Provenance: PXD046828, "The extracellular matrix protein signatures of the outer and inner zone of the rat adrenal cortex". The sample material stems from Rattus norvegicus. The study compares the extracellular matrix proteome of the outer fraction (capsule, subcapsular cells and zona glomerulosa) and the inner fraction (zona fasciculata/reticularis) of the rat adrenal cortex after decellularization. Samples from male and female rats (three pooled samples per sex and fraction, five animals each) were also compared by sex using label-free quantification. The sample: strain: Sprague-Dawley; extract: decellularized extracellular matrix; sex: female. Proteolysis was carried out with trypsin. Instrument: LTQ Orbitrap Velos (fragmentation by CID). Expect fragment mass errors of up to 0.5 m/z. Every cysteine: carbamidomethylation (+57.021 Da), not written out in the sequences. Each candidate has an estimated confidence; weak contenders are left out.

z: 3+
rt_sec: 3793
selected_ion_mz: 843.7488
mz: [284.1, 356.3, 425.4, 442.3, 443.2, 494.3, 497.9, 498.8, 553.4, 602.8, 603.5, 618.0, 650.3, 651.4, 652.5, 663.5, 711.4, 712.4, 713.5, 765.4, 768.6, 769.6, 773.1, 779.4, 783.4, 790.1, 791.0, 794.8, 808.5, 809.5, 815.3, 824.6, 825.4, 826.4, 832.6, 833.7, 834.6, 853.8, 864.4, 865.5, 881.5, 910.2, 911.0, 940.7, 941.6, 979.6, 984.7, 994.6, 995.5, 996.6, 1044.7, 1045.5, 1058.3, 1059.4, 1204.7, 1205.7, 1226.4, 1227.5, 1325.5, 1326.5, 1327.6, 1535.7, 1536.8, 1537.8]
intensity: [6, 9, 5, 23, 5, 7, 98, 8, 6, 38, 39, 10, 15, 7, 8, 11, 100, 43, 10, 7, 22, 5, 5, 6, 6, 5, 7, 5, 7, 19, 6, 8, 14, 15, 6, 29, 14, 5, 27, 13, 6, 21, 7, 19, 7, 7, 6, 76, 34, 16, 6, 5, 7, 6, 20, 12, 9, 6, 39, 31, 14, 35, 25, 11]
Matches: {"GEP(ox)GPPVDVDSCVPIP(ox)GLP(ox)GVP(ox)GPR": 0.60, "GEPGPP(ox)VDVDSCVPIP(ox)GLP(ox)GVP(ox)GPR": 0.05, "GEPGP(ox)PVDVDSCVPIP(ox)GLP(ox)GVP(ox)GPR": 0.05}
Precursor neutral mass: 2528.225 Da
Ion assignments (first sequence): y4 = 442.3 | y7 +P(ox)GV = 711.4 | y7(2+) = 356.3 | y9 +GL = 881.5 | y10 +P(ox) = 994.6 | y10(2+) = 497.9 | y12 +PI = 1204.7 | y12(2+) = 602.8 | y13(2+) +V = 652.5 | y16(2+) +DSC = 833.7 | y18(2+) +DV = 940.7 | b7 = 650.3 | b8 +D = 765.4 | b9 +V = 864.4 | b12 +DSC = 1226.4 | b13 +V = 1325.5 | b13(2+) = 663.5 | b15 +PI = 1535.7 | b15(2+) = 768.6 | b16(2+) +P(ox) = 825.4 | b18(2+) +GL = 910.2 | b21(2+) +P(ox)GV = 1044.7 | y4 13C = 443.2 | b7 13C = 651.4 | y7 13C = 712.4 | b9 13C = 865.5 | y10 13C = 995.5 | y12 13C = 1205.7 | b12 13C = 1227.5 | b13 13C = 1326.5 | b15 13C = 1536.8